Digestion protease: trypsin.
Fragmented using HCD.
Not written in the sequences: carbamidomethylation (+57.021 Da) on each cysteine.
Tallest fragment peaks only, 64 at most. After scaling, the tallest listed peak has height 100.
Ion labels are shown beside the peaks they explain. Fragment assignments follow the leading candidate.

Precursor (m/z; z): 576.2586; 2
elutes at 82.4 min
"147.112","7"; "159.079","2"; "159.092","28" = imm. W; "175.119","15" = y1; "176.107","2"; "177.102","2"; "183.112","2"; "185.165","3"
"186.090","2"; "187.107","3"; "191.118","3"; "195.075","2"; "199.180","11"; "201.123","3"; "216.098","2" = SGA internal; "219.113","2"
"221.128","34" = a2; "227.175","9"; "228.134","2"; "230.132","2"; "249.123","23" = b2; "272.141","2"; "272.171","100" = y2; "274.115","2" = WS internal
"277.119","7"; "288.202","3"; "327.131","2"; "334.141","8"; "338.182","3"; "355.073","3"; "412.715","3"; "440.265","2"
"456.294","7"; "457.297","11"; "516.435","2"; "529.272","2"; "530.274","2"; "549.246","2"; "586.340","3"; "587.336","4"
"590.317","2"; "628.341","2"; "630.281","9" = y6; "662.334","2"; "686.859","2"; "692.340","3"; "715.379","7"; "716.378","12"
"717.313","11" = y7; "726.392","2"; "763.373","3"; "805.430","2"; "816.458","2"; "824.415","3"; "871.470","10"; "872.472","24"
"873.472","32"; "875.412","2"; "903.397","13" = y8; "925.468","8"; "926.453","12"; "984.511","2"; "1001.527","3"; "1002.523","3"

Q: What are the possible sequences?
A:
1. TFWSGADDPR: 98%

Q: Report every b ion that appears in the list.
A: b2.